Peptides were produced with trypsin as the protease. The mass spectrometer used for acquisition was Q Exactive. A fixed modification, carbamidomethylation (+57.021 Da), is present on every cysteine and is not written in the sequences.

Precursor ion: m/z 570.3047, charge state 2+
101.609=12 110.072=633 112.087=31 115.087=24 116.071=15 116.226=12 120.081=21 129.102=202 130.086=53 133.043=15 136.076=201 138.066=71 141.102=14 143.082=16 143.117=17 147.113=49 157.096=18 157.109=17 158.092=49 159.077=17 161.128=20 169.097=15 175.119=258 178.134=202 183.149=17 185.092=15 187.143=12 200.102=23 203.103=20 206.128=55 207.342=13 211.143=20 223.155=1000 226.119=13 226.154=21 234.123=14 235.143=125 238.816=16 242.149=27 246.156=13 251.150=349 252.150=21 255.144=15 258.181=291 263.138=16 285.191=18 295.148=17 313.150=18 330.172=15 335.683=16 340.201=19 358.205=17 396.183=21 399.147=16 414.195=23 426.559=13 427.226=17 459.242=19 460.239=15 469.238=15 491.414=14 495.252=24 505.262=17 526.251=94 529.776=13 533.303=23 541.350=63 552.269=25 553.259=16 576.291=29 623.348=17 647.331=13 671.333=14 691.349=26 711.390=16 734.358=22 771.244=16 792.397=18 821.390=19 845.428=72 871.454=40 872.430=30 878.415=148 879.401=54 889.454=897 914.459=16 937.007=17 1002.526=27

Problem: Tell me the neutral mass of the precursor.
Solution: 1138.595 Da, calculated as (m/z − 1.00728) × 2.

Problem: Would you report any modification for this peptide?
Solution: No, none.

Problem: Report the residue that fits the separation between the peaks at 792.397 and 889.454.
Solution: Peak-to-peak difference 97.057; matches proline (P), residue mass 97.053.

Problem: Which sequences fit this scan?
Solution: HIPTNTVMAR (very strong)

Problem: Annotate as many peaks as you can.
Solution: 223.155 a2, 889.454 y8, 110.072 imm H, 251.150 b2, 175.119 y1, 158.092 y1-NH3, 871.454 y8-H2O, 112.087 imm R-NH3, 872.430 y8-NH3, 1002.526 y9, 691.349 y6, 414.195 internal PTNT, 211.143 internal IP, 459.242 y4-NH3, 792.397 y7, 313.150 internal PTN, 183.149 internal IP-CO, 157.109 y1-H2O, 246.156 y2

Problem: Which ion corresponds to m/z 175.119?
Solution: The ion y1 accounts for m/z 175.119: the last residue (R), charge 1+.

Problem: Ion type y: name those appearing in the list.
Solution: y1, y2, y6, y7, y8 and y9.